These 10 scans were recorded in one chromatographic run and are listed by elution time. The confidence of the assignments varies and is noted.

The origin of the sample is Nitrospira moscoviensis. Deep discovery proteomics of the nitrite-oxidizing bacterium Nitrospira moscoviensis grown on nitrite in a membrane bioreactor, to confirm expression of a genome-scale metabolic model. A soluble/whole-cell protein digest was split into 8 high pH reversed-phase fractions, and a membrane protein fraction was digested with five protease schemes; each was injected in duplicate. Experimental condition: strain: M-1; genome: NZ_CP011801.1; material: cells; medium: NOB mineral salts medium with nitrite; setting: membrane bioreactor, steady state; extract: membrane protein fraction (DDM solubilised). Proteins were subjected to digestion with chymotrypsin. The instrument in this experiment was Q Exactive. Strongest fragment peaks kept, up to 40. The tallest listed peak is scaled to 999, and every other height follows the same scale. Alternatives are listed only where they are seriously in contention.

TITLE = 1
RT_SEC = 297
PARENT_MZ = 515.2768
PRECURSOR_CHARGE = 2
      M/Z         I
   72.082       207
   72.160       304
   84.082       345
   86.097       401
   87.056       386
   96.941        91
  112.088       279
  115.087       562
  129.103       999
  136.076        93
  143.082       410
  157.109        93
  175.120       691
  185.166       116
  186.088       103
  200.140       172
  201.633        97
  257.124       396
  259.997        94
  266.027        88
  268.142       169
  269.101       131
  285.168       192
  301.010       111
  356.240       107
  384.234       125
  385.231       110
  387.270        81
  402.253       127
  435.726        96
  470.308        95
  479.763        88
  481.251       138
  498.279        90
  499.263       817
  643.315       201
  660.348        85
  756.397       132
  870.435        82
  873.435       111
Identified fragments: none made
Leading candidate: no reliable match

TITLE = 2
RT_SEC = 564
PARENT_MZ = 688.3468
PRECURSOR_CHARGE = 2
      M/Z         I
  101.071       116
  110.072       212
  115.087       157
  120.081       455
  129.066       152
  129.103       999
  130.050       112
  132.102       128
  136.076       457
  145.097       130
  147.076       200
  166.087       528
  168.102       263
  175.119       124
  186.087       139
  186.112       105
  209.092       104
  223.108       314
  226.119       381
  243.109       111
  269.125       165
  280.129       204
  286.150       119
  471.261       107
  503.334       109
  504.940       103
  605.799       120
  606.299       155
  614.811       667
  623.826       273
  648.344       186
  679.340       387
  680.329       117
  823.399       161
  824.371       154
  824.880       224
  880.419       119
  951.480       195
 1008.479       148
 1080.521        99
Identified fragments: 166.087 y1; 120.081 immonium F; 679.340 precursor-H2O 2+; 223.108 y2; 623.826 y13 2+; 280.129 y3; 951.480 b9-NH3; 269.125 b2-NH3; 606.299 b13 2+ isotope; 186.087 int(GAG); 605.799 b13 2+; 286.150 b2; 101.071 immonium Q; 243.109 int(GAGG)
Leading candidate: ERARQQAGAGAGGF 90%
Mass error: +2.8 ppm
Protein match: Chaperone protein DnaJ (dnaJ, A0A0K2GHP4)
Taxon: Nitrospira moscoviensis
Stretches of unproven order: A3-A11

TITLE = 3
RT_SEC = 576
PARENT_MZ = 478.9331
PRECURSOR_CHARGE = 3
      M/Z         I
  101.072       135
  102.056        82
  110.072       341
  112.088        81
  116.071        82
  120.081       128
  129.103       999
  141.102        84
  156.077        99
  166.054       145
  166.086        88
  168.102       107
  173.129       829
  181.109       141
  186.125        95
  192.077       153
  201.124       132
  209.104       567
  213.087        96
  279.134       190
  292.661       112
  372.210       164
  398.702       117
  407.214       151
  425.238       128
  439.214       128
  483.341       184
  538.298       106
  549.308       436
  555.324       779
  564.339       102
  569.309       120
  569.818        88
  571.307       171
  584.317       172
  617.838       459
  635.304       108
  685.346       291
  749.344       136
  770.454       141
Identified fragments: 173.129 a2; 617.838 y11 2+; 110.072 immonium H; 201.124 b2; 569.309 y10 2+; 156.077 y1; 102.056 immonium E; 112.088 immonium R-NH3
Leading candidate: TVPSRVEGPVTRH 75%

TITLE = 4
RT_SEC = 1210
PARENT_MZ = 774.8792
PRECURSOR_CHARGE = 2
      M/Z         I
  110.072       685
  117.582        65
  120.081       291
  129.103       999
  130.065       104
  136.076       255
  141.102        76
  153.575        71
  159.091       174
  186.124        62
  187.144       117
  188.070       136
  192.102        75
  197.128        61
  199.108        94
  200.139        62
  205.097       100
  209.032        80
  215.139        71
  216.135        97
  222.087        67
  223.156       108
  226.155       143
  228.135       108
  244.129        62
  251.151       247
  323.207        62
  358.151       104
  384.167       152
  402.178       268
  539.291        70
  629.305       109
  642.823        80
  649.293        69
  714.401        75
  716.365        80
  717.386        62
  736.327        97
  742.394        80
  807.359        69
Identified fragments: 110.072 immonium H; 402.178 b3; 136.076 immonium Y; 159.091 immonium W; 384.167 b3-H2O; 629.305 b5; 205.097 y1; 736.327 y6; 642.823 y11 2+; 742.394 b6; 807.359 y7; 649.293 y5
Leading candidate: YTHLNLASSKDNW 99%
Mass error: +4.5 ppm
Protein match: Alginate export domain-containing protein (NITMOv2_4425, A0A0K2GIM6)
Taxon: Nitrospira moscoviensis
Stretches of unproven order: Y1-T2, L4-N5, S9-N12

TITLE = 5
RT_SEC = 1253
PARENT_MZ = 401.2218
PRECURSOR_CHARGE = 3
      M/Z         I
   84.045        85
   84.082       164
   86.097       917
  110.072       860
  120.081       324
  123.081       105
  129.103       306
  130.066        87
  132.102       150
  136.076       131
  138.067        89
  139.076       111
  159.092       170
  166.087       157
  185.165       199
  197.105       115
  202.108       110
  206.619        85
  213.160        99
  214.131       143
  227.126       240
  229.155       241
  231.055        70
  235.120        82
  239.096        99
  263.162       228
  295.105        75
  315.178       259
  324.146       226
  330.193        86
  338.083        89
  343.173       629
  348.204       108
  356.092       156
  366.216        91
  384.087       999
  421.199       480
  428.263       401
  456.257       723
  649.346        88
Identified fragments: 86.097 immonium L/I; 110.072 immonium H; 456.257 b4; 343.173 b3; 421.199 int(PWH); 428.263 a4; 315.178 a3; 229.155 y2; 324.146 int(WH); 159.092 immonium W; 132.102 y1; 214.131 b2; 197.105 b2-NH3; 348.204 y3-H2O; 366.216 y3; 649.346 y5; 84.045 immonium E-H2O; 235.120 int(HP)
Leading candidate: GRELPPWHPL 99%
Mass error: +2.7 ppm
Protein match: TniQ domain-containing protein (NITMOv2_0117, A0A0K2G7H6)
Taxon: Nitrospira moscoviensis
Stretches of unproven order: G1-R2, P6-W7

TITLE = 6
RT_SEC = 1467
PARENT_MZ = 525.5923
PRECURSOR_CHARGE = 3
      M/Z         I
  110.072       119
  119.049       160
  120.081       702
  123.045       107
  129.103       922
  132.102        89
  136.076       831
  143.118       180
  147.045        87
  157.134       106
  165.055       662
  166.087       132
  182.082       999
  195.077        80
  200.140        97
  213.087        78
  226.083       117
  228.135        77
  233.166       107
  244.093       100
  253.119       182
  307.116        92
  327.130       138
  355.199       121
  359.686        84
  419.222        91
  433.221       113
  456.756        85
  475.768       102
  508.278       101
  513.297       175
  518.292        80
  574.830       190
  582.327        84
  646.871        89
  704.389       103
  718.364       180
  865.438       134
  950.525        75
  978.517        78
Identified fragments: none made
Leading candidate: unidentified

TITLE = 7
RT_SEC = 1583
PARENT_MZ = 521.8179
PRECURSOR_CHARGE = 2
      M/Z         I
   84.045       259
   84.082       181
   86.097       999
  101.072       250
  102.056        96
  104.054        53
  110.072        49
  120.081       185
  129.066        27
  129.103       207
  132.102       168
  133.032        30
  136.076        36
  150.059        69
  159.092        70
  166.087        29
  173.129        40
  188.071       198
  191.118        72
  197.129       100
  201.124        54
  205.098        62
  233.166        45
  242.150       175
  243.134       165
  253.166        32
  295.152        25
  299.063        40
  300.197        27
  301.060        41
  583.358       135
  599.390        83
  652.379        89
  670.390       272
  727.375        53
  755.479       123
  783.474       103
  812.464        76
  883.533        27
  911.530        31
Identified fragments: 86.097 immonium L/I; 670.390 b6; 84.045 immonium Q-NH3; 101.072 immonium Q; 242.150 y2-H2O; 132.102 y1; 243.134 y2-NH3; 583.358 b5; 755.479 a7; 783.474 b7; 652.379 b6-H2O; 201.124 int(SL); 173.129 int(SL-CO); 253.166 b2-NH3; 911.530 b8; 883.533 a8
Leading candidate: LRVVDSLQL 85%
Mass error: +2.9 ppm
Protein match: Peroxiredoxin (bcp3, A0A0K2GCR5)
Taxon: Nitrospira moscoviensis
Stretches of unproven order: L1-D5

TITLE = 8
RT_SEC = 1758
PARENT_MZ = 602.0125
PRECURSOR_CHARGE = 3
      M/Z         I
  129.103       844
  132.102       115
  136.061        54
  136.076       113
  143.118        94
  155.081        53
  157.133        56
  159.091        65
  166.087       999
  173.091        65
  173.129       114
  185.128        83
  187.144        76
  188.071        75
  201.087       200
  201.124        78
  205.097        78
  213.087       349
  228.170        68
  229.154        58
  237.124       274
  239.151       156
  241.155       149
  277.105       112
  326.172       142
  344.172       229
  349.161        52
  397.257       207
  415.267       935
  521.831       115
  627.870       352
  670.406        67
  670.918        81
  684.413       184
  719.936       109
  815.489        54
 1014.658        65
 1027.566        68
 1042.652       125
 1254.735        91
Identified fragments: 166.087 y1; 627.870 b11 2+; 237.124 y2; 684.413 b12 2+; 326.172 int(LPD); 1042.652 b9; 521.831 b9 2+; 719.936 b13 2+; 1254.735 b11; 228.170 b2; 1014.658 a9
Leading candidate: VKKNRVGFLPDIAEAF 90%
Mass error: +6.3 ppm
Protein match: ATP synthase subunit delta (atpH, A0A0K2G789)
Taxon: Nitrospira moscoviensis
Stretches of unproven order: V1-K2, K3-L9, P10-D11

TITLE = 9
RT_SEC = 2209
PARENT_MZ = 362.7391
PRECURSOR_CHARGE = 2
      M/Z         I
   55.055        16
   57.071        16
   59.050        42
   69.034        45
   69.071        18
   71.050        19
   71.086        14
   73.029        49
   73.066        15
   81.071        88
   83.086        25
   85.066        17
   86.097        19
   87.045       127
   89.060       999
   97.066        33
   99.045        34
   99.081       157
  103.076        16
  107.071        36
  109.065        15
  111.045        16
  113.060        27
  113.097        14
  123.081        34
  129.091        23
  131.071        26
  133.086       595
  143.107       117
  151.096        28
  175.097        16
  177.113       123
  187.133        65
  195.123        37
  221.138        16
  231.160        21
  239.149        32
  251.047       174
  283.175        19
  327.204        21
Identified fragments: none made
Leading candidate: unassigned

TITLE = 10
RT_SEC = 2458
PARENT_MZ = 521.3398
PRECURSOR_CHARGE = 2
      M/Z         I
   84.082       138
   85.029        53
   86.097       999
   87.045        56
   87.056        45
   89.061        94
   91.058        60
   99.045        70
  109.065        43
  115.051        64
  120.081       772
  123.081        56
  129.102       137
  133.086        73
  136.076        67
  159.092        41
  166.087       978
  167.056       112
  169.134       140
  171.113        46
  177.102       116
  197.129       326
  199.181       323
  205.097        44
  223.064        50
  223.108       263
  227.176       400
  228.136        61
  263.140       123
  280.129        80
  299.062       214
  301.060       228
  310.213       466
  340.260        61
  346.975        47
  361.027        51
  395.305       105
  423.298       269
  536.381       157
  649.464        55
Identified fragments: 86.097 immonium L/I; 166.087 y1; 120.081 immonium F; 310.213 int(LPV); 227.176 b2; 197.129 int(PV); 199.181 a2; 423.298 int(LLPV); 223.108 y2; 536.381 b5; 169.134 int(PV-CO); 280.129 y3; 115.051 int(GG); 340.260 b3; 228.136 int(IGG); 649.464 b6; 171.113 int(IG); 87.056 int(GG-CO); 205.097 y2-H2O
Leading candidate: ILLPVLIGGF 98%
Mass error: +1.6 ppm
Protein match: Putative monohem cytochrome c (NITMOv2_3641, A0A0K2GGE8)
Taxon: Nitrospira moscoviensis
Stretches of unproven order: P4-V5